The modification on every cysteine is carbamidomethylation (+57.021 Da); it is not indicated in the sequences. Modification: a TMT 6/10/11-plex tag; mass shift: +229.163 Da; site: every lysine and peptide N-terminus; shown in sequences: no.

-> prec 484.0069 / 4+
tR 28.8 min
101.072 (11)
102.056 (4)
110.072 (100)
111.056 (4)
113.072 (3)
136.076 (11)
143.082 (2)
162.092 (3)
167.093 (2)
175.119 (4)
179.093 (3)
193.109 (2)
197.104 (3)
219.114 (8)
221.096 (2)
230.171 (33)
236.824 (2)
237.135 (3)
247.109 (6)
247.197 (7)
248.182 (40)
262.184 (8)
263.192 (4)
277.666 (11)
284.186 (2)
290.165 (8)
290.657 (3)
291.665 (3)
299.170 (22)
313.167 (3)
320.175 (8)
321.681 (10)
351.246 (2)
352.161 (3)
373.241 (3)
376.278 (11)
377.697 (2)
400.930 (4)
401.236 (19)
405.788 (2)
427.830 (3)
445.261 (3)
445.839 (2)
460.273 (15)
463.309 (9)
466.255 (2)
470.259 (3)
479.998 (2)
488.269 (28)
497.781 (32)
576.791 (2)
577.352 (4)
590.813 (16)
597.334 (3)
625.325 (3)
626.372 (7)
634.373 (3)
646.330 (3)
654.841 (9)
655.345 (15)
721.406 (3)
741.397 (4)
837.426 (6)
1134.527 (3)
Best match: GNSHQGEPRDYSK [99%]
Elemental formula: C76[13C]8H131N23[15N]2O27
Calculated monoisotopic mass: 1931.9855 Da
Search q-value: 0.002
Protein match: Keratin, type I cytoskeletal 10 (KRT10, P13645)
Protein positions: 186-198
Taxon: Homo sapiens
Residues the ladder does not order: G1-N2, G6-E7, P8-R9
What each peak is: imm(Q) = 101.072, imm(E) = 102.056, imm(H) = 110.072, imm(Y) = 136.076, whole tag = 230.171, b4^2 = 313.167, a2 = 373.241, y1 = 376.278, b2 = 401.236, a3 = 460.273, y2 = 463.309, b3-H2O = 470.259, b3 = 488.269, y6^2 = 497.781, y8^2 = 590.813, a4 = 597.334, b4 = 625.325, y3 = 626.372, y9-NH3^2 = 646.330, y9^2 = 654.841, y4 = 741.397

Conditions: The material is from Mus musculus. Islet lysates blocked with MMTS, palmitoylated proteins captured on thiopropyl-sepharose with hydroxylamine cleavage (acyl-RAC), trypsin digested, TMT10plex labelled, nano-LC-MS/MS on Q Exactive HF. Sample conditions: material: pancreatic islets; extract: acyl-RAC palmitoylated protein enrichment. Peptides were produced with trypsin as the protease. Acquired on Q Exactive HF.